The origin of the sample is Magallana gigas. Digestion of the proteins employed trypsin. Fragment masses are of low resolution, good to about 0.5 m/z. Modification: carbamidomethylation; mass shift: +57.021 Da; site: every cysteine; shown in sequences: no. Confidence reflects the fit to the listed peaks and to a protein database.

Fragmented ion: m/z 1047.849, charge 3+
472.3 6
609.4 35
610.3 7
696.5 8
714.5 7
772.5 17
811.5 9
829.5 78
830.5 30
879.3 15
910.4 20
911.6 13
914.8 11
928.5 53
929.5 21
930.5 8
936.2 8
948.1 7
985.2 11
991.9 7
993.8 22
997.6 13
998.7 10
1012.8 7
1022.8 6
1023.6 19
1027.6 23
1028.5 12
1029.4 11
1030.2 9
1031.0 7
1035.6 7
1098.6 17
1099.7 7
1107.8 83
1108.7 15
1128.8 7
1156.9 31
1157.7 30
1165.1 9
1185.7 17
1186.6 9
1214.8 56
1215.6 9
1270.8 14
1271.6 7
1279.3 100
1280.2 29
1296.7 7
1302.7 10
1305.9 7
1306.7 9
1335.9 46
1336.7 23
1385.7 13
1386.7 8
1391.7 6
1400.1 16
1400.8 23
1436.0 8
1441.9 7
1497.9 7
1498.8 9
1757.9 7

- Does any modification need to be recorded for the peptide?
  The answer is no.

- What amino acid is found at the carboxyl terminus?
  Lysine, written K.

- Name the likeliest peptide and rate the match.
  * LGTAEIEDVLDDQEEVAESAVVGYPHDIK: fairly confident, 90%

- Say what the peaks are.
  1279.3 = y_23++ | 1107.8 = y_20++ or b_21++ | 829.5 = y_7+ or b_8+ | 1214.8 = y_22++ | 928.5 = y_8+ or b_9+ | 1335.9 = y_24++ | 609.4 = y_5+ | 1156.9 = y_21++ or b_22++ | 1027.6 = y_9+ | 993.8 = y_18++ | 910.4 = b_9-H2O+ or y_8-H2O+ | 1023.6 = b_10-H2O+ | 772.5 = y_6+ | 1098.6 = y_10+ | 1185.7 = y_11+ | 1400.1 = y_25++ | 879.3 = b_16++ | 1385.7 = y_13+ | 1028.5 = y_9+ isotope | 914.8 = b_17++ | 1306.7 = b_25-H2O++ | 811.5 = b_8-H2O+ or y_7-H2O+ | 1186.6 = y_11+ isotope | 1436.0 = y_26++ | 696.5 = b_7-H2O+ | 1386.7 = y_13+ isotope | 936.2 = y_17++ | 1099.7 = y_10+ isotope | 610.3 = y_5+ isotope | 714.5 = b_7+ | 1441.9 = b_27++ | 1296.7 = y_12-H2O+ | 472.3 = b_5+ | 1022.8 = b_19++